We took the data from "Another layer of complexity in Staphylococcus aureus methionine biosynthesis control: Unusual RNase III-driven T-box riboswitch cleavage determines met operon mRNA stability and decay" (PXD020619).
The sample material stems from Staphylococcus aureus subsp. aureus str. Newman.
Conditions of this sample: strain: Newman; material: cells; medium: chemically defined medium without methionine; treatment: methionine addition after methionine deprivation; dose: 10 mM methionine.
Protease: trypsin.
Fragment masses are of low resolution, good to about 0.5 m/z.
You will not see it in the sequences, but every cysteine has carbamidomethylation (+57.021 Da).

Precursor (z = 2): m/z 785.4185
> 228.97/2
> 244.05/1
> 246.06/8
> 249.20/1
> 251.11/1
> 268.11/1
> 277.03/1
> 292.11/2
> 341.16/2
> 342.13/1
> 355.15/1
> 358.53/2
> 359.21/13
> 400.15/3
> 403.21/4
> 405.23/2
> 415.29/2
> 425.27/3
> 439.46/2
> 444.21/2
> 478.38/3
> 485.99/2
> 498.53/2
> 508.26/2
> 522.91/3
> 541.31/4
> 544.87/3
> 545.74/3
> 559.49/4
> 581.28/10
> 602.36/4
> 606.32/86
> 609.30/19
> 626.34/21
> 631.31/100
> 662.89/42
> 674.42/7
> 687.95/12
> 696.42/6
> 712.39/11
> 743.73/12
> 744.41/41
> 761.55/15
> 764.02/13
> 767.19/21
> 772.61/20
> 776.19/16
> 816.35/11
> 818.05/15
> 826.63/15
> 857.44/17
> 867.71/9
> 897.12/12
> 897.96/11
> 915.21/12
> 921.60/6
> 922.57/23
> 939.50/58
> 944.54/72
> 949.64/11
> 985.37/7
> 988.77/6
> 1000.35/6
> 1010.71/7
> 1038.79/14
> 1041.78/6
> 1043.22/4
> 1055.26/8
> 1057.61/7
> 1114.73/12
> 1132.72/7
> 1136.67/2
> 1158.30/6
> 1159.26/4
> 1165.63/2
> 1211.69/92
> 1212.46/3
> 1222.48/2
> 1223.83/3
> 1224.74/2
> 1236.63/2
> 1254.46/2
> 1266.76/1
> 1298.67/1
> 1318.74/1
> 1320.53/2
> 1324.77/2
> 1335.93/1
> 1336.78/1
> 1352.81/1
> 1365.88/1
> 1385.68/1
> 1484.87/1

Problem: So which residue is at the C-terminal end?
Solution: The residue is arginine (R).

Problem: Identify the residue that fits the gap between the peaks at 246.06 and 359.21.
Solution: They sit 113.15 apart, and that matches leucine or isoleucine (L/I) (residue mass 113.08).

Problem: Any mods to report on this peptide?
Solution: No reportable modification.

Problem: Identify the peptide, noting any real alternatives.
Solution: MNLPGISLLPETER (secure, 99%)

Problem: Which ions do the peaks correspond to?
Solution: 631.31 [y5], 1211.69 [y11], 606.32 [y11^2+], 944.54 [y8], 939.50 [b9], 662.89 [y12^2+], 744.41 [y6], 922.57 [b9-NH3], 626.34 [b6], 609.30 [b6-NH3], 857.44 [y7], 826.63 [b8], 359.21 [b3], 1114.73 [y10], 246.06 [b2], 1057.61 [y9], 921.60 [b9-H2O], 696.42 [b7-NH3], 405.23 [y3], 1165.63 [b11]

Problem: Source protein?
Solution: Penicillin-binding protein 1 (pbpA, A0A0H3K8A4), residues 156 to 169.

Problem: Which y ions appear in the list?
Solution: y3, y5, y6, y7, y8, y9, y10, y11 and y12.

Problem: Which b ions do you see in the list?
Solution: b2, b3, b6, b8, b9 and b11.

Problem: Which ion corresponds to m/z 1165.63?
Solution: The peak at m/z 1165.63 belongs to b11, i.e. the first 11 residues (MNLPGISLLPE), charge 1+.